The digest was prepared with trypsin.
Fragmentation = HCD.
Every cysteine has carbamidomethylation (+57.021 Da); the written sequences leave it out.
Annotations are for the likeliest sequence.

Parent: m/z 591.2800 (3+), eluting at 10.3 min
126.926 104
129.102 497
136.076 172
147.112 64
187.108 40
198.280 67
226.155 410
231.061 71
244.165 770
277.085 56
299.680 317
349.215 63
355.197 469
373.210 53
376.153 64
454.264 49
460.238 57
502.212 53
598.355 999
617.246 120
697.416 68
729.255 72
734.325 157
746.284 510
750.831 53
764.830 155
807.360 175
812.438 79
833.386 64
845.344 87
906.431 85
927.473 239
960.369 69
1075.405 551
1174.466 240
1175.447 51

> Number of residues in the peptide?
Its length is 15 residues.

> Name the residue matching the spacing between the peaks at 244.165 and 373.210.
With a residue mass of 129.043, glutamate (E) matches the gap of 129.045.

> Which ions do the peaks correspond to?
147.112 (y1 +K), 244.165 (y2 +P), 373.210 (y3 +E), 187.108 (y3^2), 598.355 (y5 +PK), 299.680 (y5^2), 697.416 (y6 +V), 349.215 (y6^2), 812.438 (y7 +D), 927.473 (y8 +D), 502.212 (b4), 617.246 (b5 +D), 746.284 (b6 +E), 845.344 (b7 +V), 960.369 (b8 +D), 1075.405 (b9 +D), 1174.466 (b10 +V), 764.830 (b13^2 +PKE), 129.102 (y1-H2O), 226.155 (y2-H2O), 355.197 (y3-H2O), 729.255 (b6-NH3), 231.061 (int. DD), 454.264 (int. VPKE)

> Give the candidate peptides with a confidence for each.
1. KEEDDEVDDVPKEPK (confidence 0.99)

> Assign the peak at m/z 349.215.
m/z 349.215 is labelled y6^2, which refers to the last 6 residues (VPKEPK), charge 2+.

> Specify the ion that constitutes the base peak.
The annotation at m/z 598.355 is y5, which stands for the last 5 residues (PKEPK), charge 1+.

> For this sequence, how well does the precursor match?
The m/z calculates to 591.2793, so the error is +1.2 ppm.

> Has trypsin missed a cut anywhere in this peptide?
missed=2; after K1 and K12.